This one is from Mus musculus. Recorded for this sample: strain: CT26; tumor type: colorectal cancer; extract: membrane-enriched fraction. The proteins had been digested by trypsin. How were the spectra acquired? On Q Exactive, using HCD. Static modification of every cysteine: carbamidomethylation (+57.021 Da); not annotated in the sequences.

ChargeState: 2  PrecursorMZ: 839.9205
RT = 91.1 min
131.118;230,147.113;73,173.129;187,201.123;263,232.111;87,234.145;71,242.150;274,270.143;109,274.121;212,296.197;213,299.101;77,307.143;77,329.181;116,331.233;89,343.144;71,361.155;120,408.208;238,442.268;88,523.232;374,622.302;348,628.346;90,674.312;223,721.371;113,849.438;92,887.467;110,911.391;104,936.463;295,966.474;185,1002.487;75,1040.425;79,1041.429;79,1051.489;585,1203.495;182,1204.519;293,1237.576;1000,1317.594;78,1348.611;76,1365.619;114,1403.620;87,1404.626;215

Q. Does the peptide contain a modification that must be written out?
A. No, there is none to report.

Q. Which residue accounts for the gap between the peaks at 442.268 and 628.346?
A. The step is 186.078; tryptophan (W) has residue mass 186.079 and matches it.

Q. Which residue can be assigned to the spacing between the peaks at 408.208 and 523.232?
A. The residue matching the gap of 115.024 is aspartate (D), residue mass 115.027.

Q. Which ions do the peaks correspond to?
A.
147.113,y1
234.145,y2
408.208,y4
523.232,y5
622.302,y6
721.371,y7
849.438,y8
936.463,y9
1051.489,y10
1237.576,y11
1365.619,y12
201.123,b2
442.268,b4
628.346,b5
1348.611,y12-NH3
674.312,y12-H2O(2+)
296.197,b3-H2O
173.129,a2
242.150,internal LQ
329.181,internal SLQ

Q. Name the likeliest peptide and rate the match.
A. {"ISLQWDSQVVDSSSK": 0.99}

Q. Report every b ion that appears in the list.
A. b2, b4 and b5.

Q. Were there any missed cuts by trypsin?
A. Count: 0.

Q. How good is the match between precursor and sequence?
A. The m/z calculates to 839.9178, so the error is +3.3 ppm.

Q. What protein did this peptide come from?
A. GPI-anchor transamidase (Pigk, Q9CXY9), residues 317 to 331.